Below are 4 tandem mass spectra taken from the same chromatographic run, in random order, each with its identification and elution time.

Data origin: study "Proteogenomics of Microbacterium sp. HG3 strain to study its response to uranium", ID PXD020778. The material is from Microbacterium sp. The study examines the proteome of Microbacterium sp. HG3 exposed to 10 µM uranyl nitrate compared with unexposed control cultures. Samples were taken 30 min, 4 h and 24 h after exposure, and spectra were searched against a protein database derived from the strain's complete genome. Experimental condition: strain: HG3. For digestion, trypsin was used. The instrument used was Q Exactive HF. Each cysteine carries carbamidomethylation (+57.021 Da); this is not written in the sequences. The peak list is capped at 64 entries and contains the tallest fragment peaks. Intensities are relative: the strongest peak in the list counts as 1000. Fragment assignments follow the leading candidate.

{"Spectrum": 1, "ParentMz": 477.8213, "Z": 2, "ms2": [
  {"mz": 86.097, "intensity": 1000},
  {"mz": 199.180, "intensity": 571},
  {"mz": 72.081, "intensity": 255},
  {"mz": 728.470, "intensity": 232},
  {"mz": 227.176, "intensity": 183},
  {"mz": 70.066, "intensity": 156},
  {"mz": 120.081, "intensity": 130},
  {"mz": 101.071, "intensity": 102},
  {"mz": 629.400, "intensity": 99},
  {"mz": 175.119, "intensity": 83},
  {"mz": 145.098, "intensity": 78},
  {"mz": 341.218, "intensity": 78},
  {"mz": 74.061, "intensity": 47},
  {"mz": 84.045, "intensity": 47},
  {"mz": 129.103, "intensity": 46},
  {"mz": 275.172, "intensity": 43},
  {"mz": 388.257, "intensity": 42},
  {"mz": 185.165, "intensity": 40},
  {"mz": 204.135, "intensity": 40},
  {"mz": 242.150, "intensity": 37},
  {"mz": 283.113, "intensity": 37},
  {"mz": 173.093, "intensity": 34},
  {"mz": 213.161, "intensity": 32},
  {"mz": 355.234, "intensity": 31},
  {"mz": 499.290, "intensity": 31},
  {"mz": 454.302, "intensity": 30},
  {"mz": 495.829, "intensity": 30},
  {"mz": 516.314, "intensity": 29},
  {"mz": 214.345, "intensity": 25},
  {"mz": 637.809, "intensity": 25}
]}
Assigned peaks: Imm-L/I at 86.10, a2+ at 199.18, Imm-V at 72.08, y7+ at 728.47, b2+ at 227.18, Imm-Q at 101.07, y6+ at 629.40, int VLQ at 341.22, Imm-Q-NH3 at 84.05, y1-H2O+ at 129.10, y3+ at 275.17, y4+ at 388.26, int IV-CO at 185.17, y2+ at 204.14, int LQ at 242.15, int IV at 213.16, int LQL at 355.23, y5-NH3+ at 499.29, int IVLQ at 454.30, y5+ at 516.31
Candidates:
1. LIVLQLAGK [0.99]
Recorded at 64.9 min

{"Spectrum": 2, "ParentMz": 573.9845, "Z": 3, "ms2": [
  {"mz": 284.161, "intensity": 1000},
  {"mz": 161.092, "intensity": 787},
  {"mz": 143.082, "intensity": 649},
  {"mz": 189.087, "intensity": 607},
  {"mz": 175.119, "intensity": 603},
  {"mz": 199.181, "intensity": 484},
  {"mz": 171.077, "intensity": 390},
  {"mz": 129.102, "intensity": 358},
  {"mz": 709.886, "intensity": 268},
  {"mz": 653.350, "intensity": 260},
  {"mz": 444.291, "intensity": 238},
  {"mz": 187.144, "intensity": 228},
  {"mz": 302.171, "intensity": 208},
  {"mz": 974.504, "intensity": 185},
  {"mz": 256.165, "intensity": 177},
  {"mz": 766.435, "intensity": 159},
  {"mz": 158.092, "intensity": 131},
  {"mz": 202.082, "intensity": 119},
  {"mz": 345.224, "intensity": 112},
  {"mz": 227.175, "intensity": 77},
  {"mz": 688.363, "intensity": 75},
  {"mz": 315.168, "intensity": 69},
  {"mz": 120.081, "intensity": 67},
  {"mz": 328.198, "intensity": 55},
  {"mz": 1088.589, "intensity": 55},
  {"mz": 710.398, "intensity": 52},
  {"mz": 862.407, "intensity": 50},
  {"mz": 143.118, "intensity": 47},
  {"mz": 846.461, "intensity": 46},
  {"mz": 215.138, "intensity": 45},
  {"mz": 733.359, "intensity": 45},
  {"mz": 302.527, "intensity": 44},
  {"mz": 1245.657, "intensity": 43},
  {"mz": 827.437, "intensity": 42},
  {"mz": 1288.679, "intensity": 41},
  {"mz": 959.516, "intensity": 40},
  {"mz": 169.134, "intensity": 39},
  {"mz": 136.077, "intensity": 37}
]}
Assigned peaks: b3-H2O+ at 284.16, a2+ at 161.09, b2+ at 189.09, y1+ at 175.12, int LL-CO at 199.18, b2-H2O+ at 171.08, y12++ at 709.89, y11++ at 653.35, y4+ at 444.29, int TL-CO at 187.14, b3+ at 302.17, y8-NH3+ at 974.50, y13++ at 766.44, y1-NH3+ at 158.09, int SN at 202.08, y3+ at 345.22, int LL at 227.18, y6+ at 688.36, int LSN at 315.17, Imm-F at 120.08, y3-NH3+ at 328.20, int TL at 215.14, y7-NH3+ at 827.44
Candidates:
1. STLLSNLFRDEVGLR [0.99]
Recorded at 87.5 min

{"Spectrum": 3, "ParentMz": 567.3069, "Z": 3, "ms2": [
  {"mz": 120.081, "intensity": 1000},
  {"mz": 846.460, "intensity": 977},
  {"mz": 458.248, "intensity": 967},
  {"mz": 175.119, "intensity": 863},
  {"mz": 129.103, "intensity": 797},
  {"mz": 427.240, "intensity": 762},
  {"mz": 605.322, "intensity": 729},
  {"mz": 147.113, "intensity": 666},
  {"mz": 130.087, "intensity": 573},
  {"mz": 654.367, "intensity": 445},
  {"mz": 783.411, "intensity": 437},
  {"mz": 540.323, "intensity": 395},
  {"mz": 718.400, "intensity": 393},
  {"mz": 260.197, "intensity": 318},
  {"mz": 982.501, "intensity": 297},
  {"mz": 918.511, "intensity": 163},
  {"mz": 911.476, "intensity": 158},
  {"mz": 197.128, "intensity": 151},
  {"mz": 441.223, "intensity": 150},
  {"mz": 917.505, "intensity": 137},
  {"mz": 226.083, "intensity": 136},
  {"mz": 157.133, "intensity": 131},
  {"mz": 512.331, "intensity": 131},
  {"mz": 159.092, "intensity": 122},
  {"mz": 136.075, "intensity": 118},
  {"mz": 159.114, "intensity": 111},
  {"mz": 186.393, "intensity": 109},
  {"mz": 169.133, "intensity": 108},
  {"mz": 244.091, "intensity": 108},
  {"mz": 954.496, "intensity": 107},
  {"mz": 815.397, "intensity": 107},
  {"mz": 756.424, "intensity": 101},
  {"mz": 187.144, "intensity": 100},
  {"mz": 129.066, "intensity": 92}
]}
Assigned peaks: Imm-F at 120.08, y7+ at 846.46, y3+ at 458.25, y1+ at 175.12, b4+ at 427.24, y4+ at 605.32, b6+ at 654.37, b7+ at 783.41, b5+ at 540.32, y5+ at 718.40, b10+ at 982.50, b9+ at 911.48, y3-NH3+ at 441.22, y8+ at 917.51, int NE-H2O at 226.08, a5+ at 512.33, Imm-W at 159.09, int NE at 244.09, int AG at 129.07
Candidates:
1. RAAQLNEAGALFPWR [0.99]
Recorded at 67.6 min

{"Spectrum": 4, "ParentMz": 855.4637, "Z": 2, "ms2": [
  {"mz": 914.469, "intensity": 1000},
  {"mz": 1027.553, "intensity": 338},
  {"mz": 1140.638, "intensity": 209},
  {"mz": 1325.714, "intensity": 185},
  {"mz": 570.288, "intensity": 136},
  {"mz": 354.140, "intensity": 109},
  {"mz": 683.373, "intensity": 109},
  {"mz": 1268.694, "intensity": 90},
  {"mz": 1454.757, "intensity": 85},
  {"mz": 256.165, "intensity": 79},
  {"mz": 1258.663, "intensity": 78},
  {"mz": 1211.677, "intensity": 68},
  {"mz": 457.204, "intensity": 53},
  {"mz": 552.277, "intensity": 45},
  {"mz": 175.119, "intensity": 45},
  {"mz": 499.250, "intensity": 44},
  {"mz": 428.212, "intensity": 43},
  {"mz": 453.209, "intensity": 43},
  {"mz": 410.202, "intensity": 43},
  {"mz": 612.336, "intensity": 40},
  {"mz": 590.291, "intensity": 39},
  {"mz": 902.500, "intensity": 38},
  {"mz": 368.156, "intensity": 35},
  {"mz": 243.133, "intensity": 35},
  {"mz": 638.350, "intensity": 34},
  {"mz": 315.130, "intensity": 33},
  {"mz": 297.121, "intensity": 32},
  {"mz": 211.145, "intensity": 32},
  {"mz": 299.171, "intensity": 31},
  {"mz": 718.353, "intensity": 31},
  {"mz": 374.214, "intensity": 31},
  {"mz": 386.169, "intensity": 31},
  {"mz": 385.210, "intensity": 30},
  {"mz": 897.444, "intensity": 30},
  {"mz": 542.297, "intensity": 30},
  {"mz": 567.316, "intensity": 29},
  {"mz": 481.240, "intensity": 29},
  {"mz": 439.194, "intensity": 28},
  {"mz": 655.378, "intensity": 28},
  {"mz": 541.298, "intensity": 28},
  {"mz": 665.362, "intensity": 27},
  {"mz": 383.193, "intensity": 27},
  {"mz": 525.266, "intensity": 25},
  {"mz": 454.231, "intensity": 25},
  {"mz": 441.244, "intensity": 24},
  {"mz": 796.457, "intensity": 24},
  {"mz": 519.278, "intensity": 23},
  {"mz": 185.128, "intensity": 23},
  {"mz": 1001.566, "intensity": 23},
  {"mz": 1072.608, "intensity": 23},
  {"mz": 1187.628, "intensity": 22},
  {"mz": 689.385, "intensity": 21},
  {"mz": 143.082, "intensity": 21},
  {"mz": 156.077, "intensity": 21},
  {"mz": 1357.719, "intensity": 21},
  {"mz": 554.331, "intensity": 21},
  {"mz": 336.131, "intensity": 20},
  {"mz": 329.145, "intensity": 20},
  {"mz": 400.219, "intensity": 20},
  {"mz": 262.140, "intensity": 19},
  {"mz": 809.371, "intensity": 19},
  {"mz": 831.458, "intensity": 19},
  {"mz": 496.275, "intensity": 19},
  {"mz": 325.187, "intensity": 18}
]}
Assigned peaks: y8+ at 914.47, y9+ at 1027.55, y10+ at 1140.64, y13+ at 1325.71, b7+ at 570.29, b8+ at 683.37, y12+ at 1268.69, y14+ at 1454.76, b3+ at 256.17, y11+ at 1211.68, b7-H2O+ at 552.28, y1+ at 175.12, b6+ at 499.25, y5+ at 590.29, int IE at 243.13, int EGGA at 315.13, int LP at 211.15, int GGAL at 299.17, y6+ at 718.35, y3+ at 374.21, b4+ at 385.21, y8-NH3+ at 897.44, a7+ at 542.30, b6-H2O+ at 481.24, a8+ at 655.38, b8-H2O+ at 665.36, b9+ at 796.46, int AI at 185.13, b2+ at 143.08, int EAQ at 329.15, int PVQ at 325.19
Candidates:
1. AAIEGGALLPVQSEAQR [0.99]
Recorded at 57.7 min